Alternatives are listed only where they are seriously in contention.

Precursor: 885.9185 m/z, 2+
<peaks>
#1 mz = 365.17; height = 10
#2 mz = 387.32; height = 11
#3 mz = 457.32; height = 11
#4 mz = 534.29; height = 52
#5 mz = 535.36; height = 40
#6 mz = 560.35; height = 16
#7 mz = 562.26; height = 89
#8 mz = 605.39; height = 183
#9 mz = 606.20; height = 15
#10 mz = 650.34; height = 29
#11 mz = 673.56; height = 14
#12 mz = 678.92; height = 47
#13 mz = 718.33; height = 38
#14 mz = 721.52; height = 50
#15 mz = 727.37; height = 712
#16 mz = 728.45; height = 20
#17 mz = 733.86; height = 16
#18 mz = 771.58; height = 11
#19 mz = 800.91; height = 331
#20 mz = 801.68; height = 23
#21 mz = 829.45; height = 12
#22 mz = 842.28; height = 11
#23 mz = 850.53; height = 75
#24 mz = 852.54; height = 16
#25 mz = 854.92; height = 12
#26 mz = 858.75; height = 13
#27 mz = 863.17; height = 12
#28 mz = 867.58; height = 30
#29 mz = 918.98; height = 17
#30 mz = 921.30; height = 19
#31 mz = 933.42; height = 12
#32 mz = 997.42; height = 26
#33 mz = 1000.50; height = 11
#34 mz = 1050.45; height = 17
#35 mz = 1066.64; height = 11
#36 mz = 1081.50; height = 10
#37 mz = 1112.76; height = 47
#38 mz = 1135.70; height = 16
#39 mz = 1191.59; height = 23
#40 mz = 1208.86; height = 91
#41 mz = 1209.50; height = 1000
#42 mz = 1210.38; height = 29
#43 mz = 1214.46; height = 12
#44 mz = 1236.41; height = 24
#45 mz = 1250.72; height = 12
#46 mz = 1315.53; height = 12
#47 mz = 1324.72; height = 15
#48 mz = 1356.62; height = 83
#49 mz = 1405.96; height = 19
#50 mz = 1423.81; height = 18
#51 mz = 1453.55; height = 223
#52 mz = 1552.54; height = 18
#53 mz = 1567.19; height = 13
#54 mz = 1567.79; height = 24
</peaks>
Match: LGFPFPDFEADTTEGK
How sure: high
PTMs: none; Elemental formula: C82H115N17O27; Share of listed intensity explained: 82%; Bonds covered: 10 of 15; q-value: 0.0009; Observed mass: 1769.822 Da; Residues the ladder does not order: L1-G2, P6-D7, T12-E14, G15-K16
Peak labels:
<peaks>
#1 mz = 365.17; height = 10; label = n/a
#2 mz = 387.32; height = 11; label = n/a
#3 mz = 457.32; height = 11; label = n/a
#4 mz = 534.29; height = 52; label = a5+
#5 mz = 535.36; height = 40; label = n/a
#6 mz = 560.35; height = 16; label = n/a
#7 mz = 562.26; height = 89; label = b5+
#8 mz = 605.39; height = 183; label = y11++
#9 mz = 606.20; height = 15; label = n/a
#10 mz = 650.34; height = 29; label = y6+
#11 mz = 673.56; height = 14; label = n/a
#12 mz = 678.92; height = 47; label = y12++
#13 mz = 718.33; height = 38; label = y13-H2O++
#14 mz = 721.52; height = 50; label = y7+
#15 mz = 727.37; height = 712; label = y13++
#16 mz = 728.45; height = 20; label = n/a
#17 mz = 733.86; height = 16; label = n/a
#18 mz = 771.58; height = 11; label = n/a
#19 mz = 800.91; height = 331; label = y14++
#20 mz = 801.68; height = 23; label = n/a
#21 mz = 829.45; height = 12; label = n/a
#22 mz = 842.28; height = 11; label = n/a
#23 mz = 850.53; height = 75; label = y8+
#24 mz = 852.54; height = 16; label = n/a
#25 mz = 854.92; height = 12; label = n/a
#26 mz = 858.75; height = 13; label = n/a
#27 mz = 863.17; height = 12; label = n/a
#28 mz = 867.58; height = 30; label = n/a
#29 mz = 918.98; height = 17; label = n/a
#30 mz = 921.30; height = 19; label = n/a
#31 mz = 933.42; height = 12; label = n/a
#32 mz = 997.42; height = 26; label = y9+
#33 mz = 1000.50; height = 11; label = n/a
#34 mz = 1050.45; height = 17; label = n/a
#35 mz = 1066.64; height = 11; label = n/a
#36 mz = 1081.50; height = 10; label = n/a
#37 mz = 1112.76; height = 47; label = n/a
#38 mz = 1135.70; height = 16; label = n/a
#39 mz = 1191.59; height = 23; label = y11-H2O+
#40 mz = 1208.86; height = 91; label = n/a
#41 mz = 1209.50; height = 1000; label = y11+
#42 mz = 1210.38; height = 29; label = y11+ 13C
#43 mz = 1214.46; height = 12; label = n/a
#44 mz = 1236.41; height = 24; label = b11+
#45 mz = 1250.72; height = 12; label = n/a
#46 mz = 1315.53; height = 12; label = n/a
#47 mz = 1324.72; height = 15; label = n/a
#48 mz = 1356.62; height = 83; label = y12+
#49 mz = 1405.96; height = 19; label = n/a
#50 mz = 1423.81; height = 18; label = n/a
#51 mz = 1453.55; height = 223; label = y13+
#52 mz = 1552.54; height = 18; label = n/a
#53 mz = 1567.19; height = 13; label = n/a
#54 mz = 1567.79; height = 24; label = b14+
</peaks>

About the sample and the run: Sample conditions: organism: Thraustochytrium sp; strain: ATCC 26185; material: cells; treatment: NaCl 0 g/L. Digested with trypsin. Fragmentation was done with CID. The fragment scans are low resolution (about ±0.5 m/z).